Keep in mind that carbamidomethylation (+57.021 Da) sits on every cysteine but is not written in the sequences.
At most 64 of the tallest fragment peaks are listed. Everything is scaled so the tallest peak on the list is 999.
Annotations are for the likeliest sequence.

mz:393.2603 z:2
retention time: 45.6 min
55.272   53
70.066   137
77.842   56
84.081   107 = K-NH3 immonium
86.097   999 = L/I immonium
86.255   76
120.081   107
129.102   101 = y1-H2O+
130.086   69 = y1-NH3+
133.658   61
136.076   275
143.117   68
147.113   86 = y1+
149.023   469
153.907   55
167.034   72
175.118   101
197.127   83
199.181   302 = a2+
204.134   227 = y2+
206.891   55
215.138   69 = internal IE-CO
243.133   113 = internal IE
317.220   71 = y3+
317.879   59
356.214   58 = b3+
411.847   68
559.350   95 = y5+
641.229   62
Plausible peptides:
- LIELIGK | 0.95
Modifications: none
Monoisotopic mass: 784.5058 Da
Error: +0.3 ppm
Share of listed intensity explained: 55%
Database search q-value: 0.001
Order not fixed by the main ion series: none

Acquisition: The analysed material came from Aspergillus brasiliensis CBS 101740. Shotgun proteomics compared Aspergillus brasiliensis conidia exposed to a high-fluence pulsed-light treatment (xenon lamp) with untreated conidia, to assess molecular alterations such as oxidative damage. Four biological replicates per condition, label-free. Conditions of this sample: strain: CBS 101740; material: conidia; treatment: pulsed light; dose: 1.24 J/cm2. Protein digestion was performed with trypsin. The peptides were measured on Q Exactive HF.